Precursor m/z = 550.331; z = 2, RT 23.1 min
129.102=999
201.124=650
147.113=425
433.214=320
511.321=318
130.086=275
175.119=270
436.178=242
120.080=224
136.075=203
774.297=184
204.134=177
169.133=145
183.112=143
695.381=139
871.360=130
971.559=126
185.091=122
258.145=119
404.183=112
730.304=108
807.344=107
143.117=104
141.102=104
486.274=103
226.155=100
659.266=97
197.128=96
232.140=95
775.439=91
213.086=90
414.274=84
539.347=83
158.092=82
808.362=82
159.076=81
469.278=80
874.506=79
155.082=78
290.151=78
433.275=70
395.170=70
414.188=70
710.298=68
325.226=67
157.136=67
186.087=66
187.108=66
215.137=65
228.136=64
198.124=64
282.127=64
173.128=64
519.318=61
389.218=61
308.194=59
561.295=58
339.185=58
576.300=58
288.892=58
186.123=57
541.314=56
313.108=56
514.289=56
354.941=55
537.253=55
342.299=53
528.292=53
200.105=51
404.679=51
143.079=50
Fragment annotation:
433.214 y4
775.439 y7 +TLK
874.506 y8 +V
971.559 y9 +P
486.274 y9²⁺
226.155 b2 +KP
325.226 b3 +V
539.347 b5 +TL
215.137 y2-CH4SO
308.194 b3-NH3
ID: KPVTLKPGIM(+15.99)
Assignment confidence: 0.50
Could also be: KPVTLKP(+15.99)GIM (confidence 0.15)
Neutral mass: 1098.647 Da

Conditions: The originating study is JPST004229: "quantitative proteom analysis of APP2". Source species: Arabidopsis thaliana. Peptides were generated by digestion with trypsin. How were the spectra acquired? On Orbitrap Exploris 480, using HCD.